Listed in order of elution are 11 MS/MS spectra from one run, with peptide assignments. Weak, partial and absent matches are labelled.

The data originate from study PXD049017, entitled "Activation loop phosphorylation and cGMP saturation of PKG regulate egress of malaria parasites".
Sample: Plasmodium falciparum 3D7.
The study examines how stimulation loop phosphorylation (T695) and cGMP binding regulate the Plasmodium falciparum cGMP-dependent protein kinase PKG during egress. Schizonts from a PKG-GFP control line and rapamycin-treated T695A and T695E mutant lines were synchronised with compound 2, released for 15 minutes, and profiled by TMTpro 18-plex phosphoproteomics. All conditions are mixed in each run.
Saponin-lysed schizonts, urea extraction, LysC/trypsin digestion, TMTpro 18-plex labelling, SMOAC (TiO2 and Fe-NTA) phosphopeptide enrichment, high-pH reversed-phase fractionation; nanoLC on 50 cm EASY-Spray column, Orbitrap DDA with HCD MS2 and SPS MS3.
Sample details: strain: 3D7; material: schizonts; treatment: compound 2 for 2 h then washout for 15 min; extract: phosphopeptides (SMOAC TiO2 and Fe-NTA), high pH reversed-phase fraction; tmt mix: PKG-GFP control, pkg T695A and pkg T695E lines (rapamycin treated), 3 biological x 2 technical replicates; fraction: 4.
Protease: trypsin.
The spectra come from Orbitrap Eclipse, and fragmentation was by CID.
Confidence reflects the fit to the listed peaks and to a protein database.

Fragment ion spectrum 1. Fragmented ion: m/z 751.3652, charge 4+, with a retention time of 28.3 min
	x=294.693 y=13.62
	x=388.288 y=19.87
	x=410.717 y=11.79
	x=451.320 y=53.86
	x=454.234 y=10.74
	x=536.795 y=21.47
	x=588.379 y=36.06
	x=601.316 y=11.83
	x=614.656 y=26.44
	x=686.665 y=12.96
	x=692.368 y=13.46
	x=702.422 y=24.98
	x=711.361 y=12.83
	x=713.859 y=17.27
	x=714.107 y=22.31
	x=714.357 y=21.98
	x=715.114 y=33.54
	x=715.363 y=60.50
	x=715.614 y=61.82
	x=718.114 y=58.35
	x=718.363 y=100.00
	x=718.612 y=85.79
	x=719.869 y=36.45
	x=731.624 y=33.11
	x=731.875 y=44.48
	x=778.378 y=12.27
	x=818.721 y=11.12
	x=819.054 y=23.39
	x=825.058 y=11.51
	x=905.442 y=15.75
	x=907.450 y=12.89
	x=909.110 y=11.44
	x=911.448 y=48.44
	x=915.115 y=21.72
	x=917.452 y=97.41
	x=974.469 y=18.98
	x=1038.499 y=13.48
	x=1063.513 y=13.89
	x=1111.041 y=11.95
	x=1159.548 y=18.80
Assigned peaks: 451.320 y1; 588.379 y2; 614.656 y12+++; 702.422 y3; 714.357 y9-H2O++ M+1; 536.795 y6++; 713.859 y9-H2O++; 1063.513 b7-H3PO4; 294.693 y2++; 692.368 b3; 778.378 y10-NH3++; 601.316 y7++; 410.717 b4++; 454.234 b5++
Peptide call: [TMTpro]-SYHQSSS[Phospho]LRQNEENQQNHK[TMTpro], probability 0.60; [TMTpro]-SYHQSS[Phospho]SLRQNEENQQNHK[TMTpro], probability 0.35
The fragments leave the site open.

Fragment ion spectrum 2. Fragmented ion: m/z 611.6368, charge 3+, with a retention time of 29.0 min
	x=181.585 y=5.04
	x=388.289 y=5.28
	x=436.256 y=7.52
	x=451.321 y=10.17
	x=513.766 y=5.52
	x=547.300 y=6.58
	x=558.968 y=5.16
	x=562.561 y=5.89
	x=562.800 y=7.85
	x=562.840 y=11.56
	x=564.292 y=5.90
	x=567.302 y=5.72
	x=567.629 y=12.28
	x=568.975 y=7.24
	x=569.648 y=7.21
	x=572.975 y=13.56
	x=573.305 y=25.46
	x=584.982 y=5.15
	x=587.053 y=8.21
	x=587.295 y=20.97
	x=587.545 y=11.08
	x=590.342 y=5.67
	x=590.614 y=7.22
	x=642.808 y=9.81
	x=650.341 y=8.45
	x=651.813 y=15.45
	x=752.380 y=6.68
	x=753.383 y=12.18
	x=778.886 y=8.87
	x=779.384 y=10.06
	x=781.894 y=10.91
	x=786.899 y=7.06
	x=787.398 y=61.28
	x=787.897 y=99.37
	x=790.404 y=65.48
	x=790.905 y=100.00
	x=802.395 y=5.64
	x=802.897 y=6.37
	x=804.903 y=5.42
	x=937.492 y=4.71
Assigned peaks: 451.321 y1; 642.808 b8-H3PO4++; 650.341 y8-H3PO4++; 436.256 b1; 547.300 y6++; 513.766 b6-H3PO4++; 937.492 y5
Peptide call: [TMTpro]-MHS[Phospho]RNNEEK[TMTpro], probability 0.90

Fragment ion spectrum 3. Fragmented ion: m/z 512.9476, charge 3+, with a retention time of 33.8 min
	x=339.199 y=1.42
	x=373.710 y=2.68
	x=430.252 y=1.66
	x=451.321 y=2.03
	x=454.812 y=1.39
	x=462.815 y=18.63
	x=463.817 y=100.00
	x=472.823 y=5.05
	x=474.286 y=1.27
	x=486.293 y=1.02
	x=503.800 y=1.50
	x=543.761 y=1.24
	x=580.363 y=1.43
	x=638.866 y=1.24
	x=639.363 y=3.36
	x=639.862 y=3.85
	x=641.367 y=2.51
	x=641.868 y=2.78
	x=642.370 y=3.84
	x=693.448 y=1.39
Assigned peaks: 373.710 b4-H3PO4++; 451.321 y1; 430.252 b5-H3PO4++; 580.363 y2; 339.199 b3++; 693.448 y3; 543.761 b6++
Peptide call: [TMTpro]-RSES[Phospho]LEK[TMTpro], probability 0.80; [TMTpro]-RS[Phospho]ESLEK[TMTpro], probability 0.05
The fragments leave the site open.

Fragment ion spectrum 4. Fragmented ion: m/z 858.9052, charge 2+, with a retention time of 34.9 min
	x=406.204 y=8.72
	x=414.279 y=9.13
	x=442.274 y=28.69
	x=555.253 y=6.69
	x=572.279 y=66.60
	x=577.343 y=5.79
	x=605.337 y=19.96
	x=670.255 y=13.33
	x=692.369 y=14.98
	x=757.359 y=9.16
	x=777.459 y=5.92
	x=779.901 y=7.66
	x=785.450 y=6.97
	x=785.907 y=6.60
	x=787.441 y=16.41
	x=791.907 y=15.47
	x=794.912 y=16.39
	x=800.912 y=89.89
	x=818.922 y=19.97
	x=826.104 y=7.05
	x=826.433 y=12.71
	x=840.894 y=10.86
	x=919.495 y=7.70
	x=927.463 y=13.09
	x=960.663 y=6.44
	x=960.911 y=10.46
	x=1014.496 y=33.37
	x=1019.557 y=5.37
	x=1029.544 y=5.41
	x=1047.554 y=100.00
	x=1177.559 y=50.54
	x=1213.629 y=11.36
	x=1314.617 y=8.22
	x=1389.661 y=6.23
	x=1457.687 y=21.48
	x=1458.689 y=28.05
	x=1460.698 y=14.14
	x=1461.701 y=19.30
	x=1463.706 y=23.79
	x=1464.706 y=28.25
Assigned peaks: 1047.554 b7; 572.279 y6-H3PO4; 1177.559 y12-H3PO4; 1014.496 y11-H3PO4; 442.274 b1; 605.337 b2; 787.441 b4-H2O; 692.369 b3; 670.255 y6; 927.463 y10-H3PO4; 1213.629 b9-H3PO4; 757.359 y8-H3PO4; 414.279 a1; 406.204 y4; 919.495 b6; 577.343 a2; 1029.544 b7-H2O; 1019.557 a7
Peptide call: [TMTpro]-HYSLGGQPS[Phospho]SSGR, probability 0.75; [TMTpro]-HYSLGGQPSSS[Phospho]GR, probability 0.10; [TMTpro]-HYSLGGQPSS[Phospho]SGR, probability 0.10
The fragments leave the site open.

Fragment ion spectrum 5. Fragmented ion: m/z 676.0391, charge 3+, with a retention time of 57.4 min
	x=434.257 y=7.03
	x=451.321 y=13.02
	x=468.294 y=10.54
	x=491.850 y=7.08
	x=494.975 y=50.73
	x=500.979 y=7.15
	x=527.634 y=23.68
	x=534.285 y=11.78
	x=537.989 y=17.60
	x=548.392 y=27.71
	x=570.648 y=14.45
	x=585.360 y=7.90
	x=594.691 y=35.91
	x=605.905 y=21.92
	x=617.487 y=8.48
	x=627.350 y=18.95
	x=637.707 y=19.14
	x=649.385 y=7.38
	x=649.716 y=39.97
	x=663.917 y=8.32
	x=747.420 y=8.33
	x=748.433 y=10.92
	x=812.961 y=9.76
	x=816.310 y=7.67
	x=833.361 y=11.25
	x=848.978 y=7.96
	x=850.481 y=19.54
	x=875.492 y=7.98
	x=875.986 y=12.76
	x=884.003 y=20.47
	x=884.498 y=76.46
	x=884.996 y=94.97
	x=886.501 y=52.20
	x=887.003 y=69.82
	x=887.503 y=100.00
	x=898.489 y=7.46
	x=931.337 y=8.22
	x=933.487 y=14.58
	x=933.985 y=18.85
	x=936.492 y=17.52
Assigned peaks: 548.392 y4++; 605.905 y5++; 451.321 y1; 534.285 b2; 833.361 b5-H3PO4; 931.337 b5; 816.310 b4; 491.850 y3++
Peptide call: [TMTpro]-NDS[Phospho]DDIVK[TMTpro]K[TMTpro], probability 0.90

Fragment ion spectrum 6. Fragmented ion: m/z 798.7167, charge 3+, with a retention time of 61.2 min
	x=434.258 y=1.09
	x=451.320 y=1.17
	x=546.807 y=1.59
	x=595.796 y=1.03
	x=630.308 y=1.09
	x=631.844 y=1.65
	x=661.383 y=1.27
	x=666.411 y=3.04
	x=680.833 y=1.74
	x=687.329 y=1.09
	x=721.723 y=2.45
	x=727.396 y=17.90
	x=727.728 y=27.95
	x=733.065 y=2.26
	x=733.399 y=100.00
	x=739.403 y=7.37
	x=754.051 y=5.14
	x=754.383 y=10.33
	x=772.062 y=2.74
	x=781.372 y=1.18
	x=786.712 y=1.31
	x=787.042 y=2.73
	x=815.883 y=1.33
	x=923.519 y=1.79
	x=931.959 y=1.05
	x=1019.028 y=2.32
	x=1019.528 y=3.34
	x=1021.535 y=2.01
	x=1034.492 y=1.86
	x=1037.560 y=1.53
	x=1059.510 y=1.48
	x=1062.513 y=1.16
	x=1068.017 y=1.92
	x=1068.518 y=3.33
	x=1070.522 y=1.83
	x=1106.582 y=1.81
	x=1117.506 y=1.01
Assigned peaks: 666.411 y3; 1034.492 y6; 1106.582 b7-H3PO4; 923.519 b5; 680.833 b8++; 631.844 b8-H3PO4++; 546.807 y7-H3PO4++; 1037.560 b6; 815.883 b11-H3PO4++; 661.383 b3; 781.372 b10++; 451.320 y1; 630.308 y8-H3PO4++; 434.258 b1; 687.329 y9-H3PO4++; 931.959 y13-H3PO4++; 595.796 y7++
Peptide call: [TMTpro]-ELNYVNS[Phospho]RSNS[Phospho]NTK[TMTpro], probability 0.75; [TMTpro]-ELNYVNS[Phospho]RS[Phospho]NSNTK[TMTpro], probability 0.15
The fragments leave the site open.

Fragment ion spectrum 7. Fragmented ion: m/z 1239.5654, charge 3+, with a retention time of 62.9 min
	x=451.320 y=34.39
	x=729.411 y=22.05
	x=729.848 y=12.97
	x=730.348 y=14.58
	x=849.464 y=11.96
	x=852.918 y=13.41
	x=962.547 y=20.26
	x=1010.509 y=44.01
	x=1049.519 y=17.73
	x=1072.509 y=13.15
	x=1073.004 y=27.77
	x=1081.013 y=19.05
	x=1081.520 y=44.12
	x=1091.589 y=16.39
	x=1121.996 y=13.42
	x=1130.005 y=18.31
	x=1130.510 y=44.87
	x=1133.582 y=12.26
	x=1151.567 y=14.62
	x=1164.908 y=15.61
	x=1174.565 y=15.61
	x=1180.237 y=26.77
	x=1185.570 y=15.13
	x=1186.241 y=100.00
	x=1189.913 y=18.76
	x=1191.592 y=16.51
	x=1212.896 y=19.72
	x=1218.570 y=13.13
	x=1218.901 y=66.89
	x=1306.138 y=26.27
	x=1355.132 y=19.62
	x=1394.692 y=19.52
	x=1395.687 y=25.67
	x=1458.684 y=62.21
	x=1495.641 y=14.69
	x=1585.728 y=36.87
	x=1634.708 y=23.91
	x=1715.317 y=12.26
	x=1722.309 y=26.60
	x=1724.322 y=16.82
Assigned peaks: 1458.684 y9; 1130.510 b16++ M+1; 1081.520 b16-H3PO4++ M+1; 451.320 y1; 1395.687 y9-CH4SO M+1; 729.411 y3; 1394.692 y9-CH4SO; 1081.013 b16-H3PO4++; 1130.005 b16++; 730.348 y9++ M+1; 852.918 b12-H3PO4++; 729.848 y9++
Peptide call: [TMTpro]-RINSM[Oxidation]NNLQS[Phospho]EDLNNDPM[Oxidation]NQQDYDK[TMTpro], probability 0.50; [TMTpro]-RINS[Phospho]M[Oxidation]NNLQSEDLNNDPM[Oxidation]NQQDYDK[TMTpro], probability 0.10
The fragments leave the site open.

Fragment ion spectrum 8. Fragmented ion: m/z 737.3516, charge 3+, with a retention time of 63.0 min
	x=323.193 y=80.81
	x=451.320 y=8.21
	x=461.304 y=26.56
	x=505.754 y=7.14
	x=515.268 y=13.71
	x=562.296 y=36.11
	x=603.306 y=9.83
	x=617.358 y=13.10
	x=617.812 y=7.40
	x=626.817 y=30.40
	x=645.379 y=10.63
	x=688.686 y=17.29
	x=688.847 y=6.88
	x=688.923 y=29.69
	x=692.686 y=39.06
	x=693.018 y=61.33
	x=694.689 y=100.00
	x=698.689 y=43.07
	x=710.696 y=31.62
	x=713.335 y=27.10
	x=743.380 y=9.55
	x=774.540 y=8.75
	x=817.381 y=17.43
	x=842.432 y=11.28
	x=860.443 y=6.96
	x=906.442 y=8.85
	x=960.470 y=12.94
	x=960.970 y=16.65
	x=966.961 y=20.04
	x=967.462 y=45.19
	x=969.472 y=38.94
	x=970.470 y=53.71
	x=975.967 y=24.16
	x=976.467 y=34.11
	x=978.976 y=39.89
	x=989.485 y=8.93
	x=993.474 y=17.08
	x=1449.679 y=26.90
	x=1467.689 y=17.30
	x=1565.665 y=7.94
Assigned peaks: 323.193 y5++; 969.472 b15-H3PO4++; 562.296 y9++; 626.817 y10++; 461.304 b2; 1467.689 b11-H3PO4; 993.474 y8-NH3; 515.268 y4-NH3; 617.358 b4-H3PO4; 645.379 y5; 743.380 y6-NH3; 989.485 b7-H3PO4; 906.442 y7-NH3; 1565.665 b11; 617.812 y10-H2O++; 505.754 y8++; 860.443 b6-H3PO4
Peptide call: [TMTpro]-GVSS[Phospho]NEELSYDLSNRR, probability 0.55; [TMTpro]-GVS[Phospho]SNEELSYDLSNRR, probability 0.35
The fragments leave the site open.

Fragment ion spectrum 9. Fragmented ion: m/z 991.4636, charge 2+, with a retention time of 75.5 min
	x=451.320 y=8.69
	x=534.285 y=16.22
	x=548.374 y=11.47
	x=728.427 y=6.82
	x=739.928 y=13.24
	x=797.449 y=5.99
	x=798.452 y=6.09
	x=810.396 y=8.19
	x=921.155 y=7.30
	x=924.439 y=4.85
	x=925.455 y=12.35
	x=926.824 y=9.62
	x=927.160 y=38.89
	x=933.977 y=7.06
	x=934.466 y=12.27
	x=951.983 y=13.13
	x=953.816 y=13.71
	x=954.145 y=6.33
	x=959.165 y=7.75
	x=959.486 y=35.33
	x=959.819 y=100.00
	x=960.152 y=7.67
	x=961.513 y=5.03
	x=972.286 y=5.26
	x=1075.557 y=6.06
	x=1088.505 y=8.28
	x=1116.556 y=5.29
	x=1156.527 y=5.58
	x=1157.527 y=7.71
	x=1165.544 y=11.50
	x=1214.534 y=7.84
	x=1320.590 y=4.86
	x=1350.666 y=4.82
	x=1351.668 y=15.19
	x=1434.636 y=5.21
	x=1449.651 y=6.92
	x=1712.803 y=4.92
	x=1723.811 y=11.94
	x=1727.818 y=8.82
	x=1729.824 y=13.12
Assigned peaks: 534.285 b2; 451.320 y1; 810.396 b4; 1157.527 b7-H3PO4 M+1; 728.427 y3; 798.452 y4-H3PO4 M+1; 797.449 y4-H3PO4; 1156.527 b7-H3PO4; 924.439 b5; 1350.666 y8-H3PO4
Peptide call: [TMTpro]-NDFENYS[Phospho]YNK[TMTpro], probability 0.90

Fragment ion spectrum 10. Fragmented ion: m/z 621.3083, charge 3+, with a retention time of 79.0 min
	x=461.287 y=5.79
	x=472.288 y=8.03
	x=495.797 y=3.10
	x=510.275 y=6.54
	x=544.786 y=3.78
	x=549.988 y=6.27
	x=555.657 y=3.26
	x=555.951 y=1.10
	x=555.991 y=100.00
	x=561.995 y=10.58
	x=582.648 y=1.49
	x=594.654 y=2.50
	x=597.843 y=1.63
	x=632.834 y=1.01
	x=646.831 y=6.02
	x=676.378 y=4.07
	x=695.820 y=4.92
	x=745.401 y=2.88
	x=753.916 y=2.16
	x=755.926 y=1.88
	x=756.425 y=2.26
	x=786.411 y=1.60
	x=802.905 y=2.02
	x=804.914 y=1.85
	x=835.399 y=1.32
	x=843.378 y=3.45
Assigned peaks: 472.288 y4; 510.275 b3++; 646.831 b6-H3PO4++; 461.287 b3-H3PO4++; 695.820 b6++; 676.378 y6; 544.786 b4-H3PO4++; 843.378 y7; 745.401 y7-H3PO4; 835.399 b9-H2O++
Peptide call: [TMTpro]-S[Phospho]K[TMTpro]DS[Phospho]GFPSIR, probability 0.90

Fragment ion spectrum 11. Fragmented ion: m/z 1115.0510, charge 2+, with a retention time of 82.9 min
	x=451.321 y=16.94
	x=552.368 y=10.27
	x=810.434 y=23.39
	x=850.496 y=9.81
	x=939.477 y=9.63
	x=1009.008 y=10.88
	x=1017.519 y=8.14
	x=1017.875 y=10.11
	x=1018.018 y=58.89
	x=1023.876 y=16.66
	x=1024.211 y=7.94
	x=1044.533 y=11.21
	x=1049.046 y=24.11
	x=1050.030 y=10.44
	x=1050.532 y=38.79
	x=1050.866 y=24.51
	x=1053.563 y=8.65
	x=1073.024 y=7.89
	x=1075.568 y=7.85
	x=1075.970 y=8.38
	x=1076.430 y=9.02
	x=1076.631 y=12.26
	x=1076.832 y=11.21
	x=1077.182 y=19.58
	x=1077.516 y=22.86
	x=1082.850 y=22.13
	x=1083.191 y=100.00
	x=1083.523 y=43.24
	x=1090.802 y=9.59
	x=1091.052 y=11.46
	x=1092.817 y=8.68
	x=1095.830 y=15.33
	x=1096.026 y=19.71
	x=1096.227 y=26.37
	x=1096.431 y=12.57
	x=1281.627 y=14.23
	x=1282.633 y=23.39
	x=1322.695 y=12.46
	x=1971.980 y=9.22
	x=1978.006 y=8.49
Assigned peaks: 810.434 b4; 451.321 y1; 1281.627 b8; 552.368 y2; 850.496 y5-H3PO4; 939.477 b5
Peptide call: [TMTpro]-INYDELNDS[Phospho]TQTK[TMTpro], probability 0.55; [TMTpro]-INYDELNDST[Phospho]QTK[TMTpro], probability 0.30
The fragments leave the site open.